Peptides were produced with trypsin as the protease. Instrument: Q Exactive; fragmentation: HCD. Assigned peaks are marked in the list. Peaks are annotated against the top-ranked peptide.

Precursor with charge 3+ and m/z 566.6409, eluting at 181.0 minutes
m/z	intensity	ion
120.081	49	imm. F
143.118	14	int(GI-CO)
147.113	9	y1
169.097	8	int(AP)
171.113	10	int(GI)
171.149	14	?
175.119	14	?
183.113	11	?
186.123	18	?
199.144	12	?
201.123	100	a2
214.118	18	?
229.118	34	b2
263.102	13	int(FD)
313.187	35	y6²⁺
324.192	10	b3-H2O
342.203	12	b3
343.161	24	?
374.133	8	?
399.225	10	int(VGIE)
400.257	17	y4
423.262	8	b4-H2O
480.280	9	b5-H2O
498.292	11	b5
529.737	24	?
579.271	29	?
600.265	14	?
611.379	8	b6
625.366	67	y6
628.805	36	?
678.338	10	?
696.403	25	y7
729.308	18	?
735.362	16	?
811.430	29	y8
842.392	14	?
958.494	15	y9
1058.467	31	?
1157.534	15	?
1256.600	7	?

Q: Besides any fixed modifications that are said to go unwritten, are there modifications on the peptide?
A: Nope.

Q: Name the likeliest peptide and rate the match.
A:
#1 EVLVGIEFDAPQGPVK [very high]

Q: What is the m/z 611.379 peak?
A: At m/z 611.379 the ion is b6, which denotes the first 6 residues (EVLVGI), charge 1+.